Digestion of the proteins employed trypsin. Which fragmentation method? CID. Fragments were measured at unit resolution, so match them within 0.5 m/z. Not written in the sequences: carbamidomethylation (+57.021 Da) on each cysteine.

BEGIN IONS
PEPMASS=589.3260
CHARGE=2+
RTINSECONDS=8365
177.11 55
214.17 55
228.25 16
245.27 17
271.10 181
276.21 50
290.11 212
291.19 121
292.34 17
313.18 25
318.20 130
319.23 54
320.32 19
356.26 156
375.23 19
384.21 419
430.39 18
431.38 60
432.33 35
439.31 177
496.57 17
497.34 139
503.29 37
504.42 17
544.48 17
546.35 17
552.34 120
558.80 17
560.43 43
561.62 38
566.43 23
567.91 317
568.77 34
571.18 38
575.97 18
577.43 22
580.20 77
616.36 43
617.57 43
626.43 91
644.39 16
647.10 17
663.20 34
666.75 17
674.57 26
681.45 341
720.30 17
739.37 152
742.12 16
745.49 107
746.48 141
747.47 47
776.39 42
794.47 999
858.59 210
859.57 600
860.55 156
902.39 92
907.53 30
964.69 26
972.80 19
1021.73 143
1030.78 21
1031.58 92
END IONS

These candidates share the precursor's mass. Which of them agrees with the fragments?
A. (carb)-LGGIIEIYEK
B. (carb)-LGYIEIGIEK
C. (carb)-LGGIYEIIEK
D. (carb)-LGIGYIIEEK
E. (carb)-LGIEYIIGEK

Pick A, (carb)-LGGIIEIYEK. In terms of matched b and y ions, the counts are 16 for A, 6 for B, 10 for C, 8 for D and 6 for E.

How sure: very likely, 90%
Ions assigned: 276.21 [y2], 439.31 [y3], 552.34 [y4], 681.45 [y5], 794.47 [y6], 907.53 [y7], 964.69 [y8], 1021.73 [y9], 214.17 [b2], 271.10 [b3], 384.21 [b4], 497.34 [b5], 626.43 [b6], 739.37 [b7], 902.39 [b8], 1031.58 [b9], 776.39 [y6-H2O], 356.26 [a4]